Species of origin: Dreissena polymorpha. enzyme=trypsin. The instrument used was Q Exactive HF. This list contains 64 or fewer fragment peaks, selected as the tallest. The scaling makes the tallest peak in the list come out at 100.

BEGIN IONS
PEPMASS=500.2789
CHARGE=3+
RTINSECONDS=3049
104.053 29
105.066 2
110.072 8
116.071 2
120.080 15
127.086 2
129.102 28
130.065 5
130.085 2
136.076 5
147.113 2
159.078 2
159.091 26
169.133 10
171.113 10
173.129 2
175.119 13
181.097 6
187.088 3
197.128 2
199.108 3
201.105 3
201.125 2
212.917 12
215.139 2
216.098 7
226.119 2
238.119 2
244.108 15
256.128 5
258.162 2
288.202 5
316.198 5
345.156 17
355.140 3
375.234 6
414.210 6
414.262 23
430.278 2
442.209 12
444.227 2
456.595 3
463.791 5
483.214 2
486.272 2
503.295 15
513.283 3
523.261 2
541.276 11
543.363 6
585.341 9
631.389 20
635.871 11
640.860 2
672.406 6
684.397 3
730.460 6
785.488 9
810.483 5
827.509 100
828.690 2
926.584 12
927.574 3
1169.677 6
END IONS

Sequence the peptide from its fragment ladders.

Neutral precursor mass: 1497.815 Da, from m/z 500.2789 at charge 3+.

The y ladder begins at 19.018 (water plus a proton) and is read from the C-terminus:
y1 175.119: +156.101 = R
y2 288.202: +113.083 = L/I
y3 375.234: +87.032 = S
y4 503.295: +128.061 = Q
y5 631.389: +128.094 = K
y6 730.460: +99.071 = V
y7 827.509: +97.049 = P
y8 926.584: +99.075 = V
y10 1169.677: +243.093 = a gap that could be D + Q, or E + N, or G + W
Remaining mass between the last y ion and MH+: 329.15 = a stretch that the mass alone does not identify

These steps get as far as <329.15><243.093>VPVKQSLR, leaving the gaps open. L = Leu or Ile.

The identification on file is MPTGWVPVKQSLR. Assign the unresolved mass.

The gap of 329.15 is MPT, calculated 329.141.
The gap of 243.093 is GW, calculated 243.101.
Calculated mass 1497.813 Da; observed 1497.815 Da.

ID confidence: 99%
Annotated peaks:
| m/z | ion |
|---|---|
| 827.51 | y7 |
| 104.05 | imm M |
| 159.09 | imm W |
| 414.26 | y7^2+ |
| 631.39 | y5 |
| 345.16 | TGW internal |
| 503.30 | y4 |
| 244.11 | GW internal |
| 175.12 | y1 |
| 926.58 | y8 |
| 442.21 | PTGW internal |
| 541.28 | PTGWV internal |
| 635.87 | y11^2+ |
| 171.11 | PT-28 internal |
| 169.13 | VP-28 internal |
| 585.34 | y10^2+ |
| 216.10 | QS internal |
| 181.10 | PT-18 internal |
| 730.46 | y6 |
| 1169.68 | y10 |
| 375.23 | y3 |
| 463.79 | y8^2+ |
| 316.20 | y5^2+ |
| 810.48 | y7-17 |
| 288.20 | y2 |
| 256.13 | PTG internal |
| 201.11 | a2 |
| 199.11 | PT internal |
| 456.60 | y12^3+ |
| 684.40 | y12^2+ |
| 238.12 | PTG-18 internal |
| 159.08 | TG internal |
| 444.23 | TGWV internal |
| 197.13 | VP internal |
| 486.27 | y4-17 |
| 173.13 | SL-28 internal |
| 201.13 | SL internal |